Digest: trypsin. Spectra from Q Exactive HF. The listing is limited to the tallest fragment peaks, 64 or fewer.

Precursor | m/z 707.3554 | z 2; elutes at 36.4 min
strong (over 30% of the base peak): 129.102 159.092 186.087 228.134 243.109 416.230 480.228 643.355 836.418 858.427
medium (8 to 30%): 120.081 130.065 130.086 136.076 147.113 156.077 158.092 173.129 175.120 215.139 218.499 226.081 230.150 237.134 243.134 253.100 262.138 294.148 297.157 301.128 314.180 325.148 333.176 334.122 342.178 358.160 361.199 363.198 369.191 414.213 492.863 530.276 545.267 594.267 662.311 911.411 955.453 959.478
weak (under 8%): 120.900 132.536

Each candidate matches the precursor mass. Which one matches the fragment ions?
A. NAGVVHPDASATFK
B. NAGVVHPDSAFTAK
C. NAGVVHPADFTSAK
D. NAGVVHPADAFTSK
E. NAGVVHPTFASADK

Answer: E, NAGVVHPTFASADK. Tally of matched b and y ions: 5 for A, 5 for B, 5 for C, 5 for D and 7 for E.

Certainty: highly likely
Fragment annotation: 147.113 y1, 262.138 y2, 333.176 y3, 836.418 y8, 186.087 b2, 243.109 b3, 342.178 b4, 129.102 y1-H2O, 130.086 y1-NH3, 955.453 y9-H2O, 226.081 b3-NH3, 325.148 b4-NH3, 158.092 a2, 314.180 a4, 228.134 int. AGV, 120.081 imm F